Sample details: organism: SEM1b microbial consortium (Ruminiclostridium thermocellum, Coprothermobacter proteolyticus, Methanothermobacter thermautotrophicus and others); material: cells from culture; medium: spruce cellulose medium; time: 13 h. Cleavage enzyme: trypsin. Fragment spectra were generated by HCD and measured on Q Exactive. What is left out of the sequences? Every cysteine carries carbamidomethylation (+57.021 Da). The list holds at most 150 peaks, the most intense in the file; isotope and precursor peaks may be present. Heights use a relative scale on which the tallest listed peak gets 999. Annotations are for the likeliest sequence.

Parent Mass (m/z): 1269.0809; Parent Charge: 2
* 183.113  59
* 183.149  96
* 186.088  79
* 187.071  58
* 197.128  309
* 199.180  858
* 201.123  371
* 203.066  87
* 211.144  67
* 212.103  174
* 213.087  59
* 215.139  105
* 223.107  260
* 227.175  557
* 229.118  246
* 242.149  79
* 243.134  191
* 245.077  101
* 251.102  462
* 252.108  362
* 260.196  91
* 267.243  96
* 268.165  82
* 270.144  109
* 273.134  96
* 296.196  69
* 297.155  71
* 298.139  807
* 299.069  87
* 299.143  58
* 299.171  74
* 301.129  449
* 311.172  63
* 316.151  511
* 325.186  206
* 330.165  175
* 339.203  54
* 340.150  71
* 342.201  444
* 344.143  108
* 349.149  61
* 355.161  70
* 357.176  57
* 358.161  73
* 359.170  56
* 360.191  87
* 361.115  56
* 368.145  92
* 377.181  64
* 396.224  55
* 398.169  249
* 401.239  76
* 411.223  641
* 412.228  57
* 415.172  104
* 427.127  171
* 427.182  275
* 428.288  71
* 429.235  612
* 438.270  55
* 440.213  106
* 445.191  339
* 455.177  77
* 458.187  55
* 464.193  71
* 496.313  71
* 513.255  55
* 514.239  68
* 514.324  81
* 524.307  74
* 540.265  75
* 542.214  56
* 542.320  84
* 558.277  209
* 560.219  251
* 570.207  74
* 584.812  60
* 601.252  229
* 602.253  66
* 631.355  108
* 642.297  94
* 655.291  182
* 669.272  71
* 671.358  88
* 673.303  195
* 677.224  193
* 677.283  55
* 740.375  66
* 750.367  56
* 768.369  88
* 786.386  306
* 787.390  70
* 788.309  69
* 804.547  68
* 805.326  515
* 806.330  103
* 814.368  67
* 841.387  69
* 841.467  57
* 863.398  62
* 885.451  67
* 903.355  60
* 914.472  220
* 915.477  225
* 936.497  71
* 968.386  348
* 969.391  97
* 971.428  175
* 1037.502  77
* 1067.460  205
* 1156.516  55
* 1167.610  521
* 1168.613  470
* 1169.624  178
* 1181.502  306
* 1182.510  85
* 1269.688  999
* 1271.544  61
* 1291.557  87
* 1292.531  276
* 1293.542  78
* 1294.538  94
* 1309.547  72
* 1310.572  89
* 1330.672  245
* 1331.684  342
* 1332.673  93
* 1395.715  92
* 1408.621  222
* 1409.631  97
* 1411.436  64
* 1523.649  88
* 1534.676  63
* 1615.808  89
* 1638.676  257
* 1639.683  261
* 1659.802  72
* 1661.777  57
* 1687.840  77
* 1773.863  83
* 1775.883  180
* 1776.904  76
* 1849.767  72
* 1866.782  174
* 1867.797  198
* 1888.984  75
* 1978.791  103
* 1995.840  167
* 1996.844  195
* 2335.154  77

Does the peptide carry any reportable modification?
None to report.

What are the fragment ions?
368.145: y3 +YGE | 805.326: y6 +HNW | 968.386: y7 +Y | 1067.460: y8 +V | 1181.502: y9 +N | 1309.547: y10 +Q | 655.291: y10^2+ | 1408.621: y11 +V | 1523.649: y12 +D | 1638.676: y13 +D | 1866.782: y15 +DL | 1995.840: y16 +E | 227.175: b2 +LI | 342.201: b3 +D | 429.235: b4 +S | 542.320: b5 +L | 671.358: b6 +E | 786.386: b7 +D | 187.071: y2-H2O | 788.309: y6-NH3 | 1291.557: y10-H2O | 1292.531: y10-NH3 | 1849.767: y15-NH3 | 1978.791: y16-NH3 | 411.223: b4-H2O | 524.307: b5-H2O | 768.369: b7-H2O | 199.180: a2 | 401.239: a4 | 514.324: a5 | 298.139: internal IDS-H2O | 316.151: internal IDS | 330.165: internal SLE | 340.150: internal LED-H2O | 344.143: internal DLD | 358.161: internal LED | 377.181: internal NVY | 415.172: internal YHN | 445.191: internal DSLE | 458.187: internal DDVQ | 464.193: internal NWY | 514.239: internal NVYH | 601.252: internal YHNW | 299.143: internal IDS-H2O 13C | 412.228: b4-H2O 13C | 602.253: internal YHNW 13C | 787.390: b7 13C | 806.330: y6 13C | 969.391: y7 13C | 1182.510: y9 13C | 1293.542: y10-NH3 13C | 1294.538: y10-NH3 13C2 | 1409.631: y11 13C | 1639.683: y13 13C | 1867.797: y15 13C | 1996.844: y16 13C

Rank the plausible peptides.
#1 LIDSLEDLDDVQNVYHNWYGE [secure]

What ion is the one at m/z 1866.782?
m/z 1866.782 is identified as y15, representing the last 15 residues (DLDDVQNVYHNWYGE), charge 1+.

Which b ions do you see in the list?
b2, b3, b4, b5, b6 and b7.

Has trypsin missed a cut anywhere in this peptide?
Missed sites: 0.

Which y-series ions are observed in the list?
y3, y6, y7, y8, y9, y10, y11, y12, y13, y15 and y16.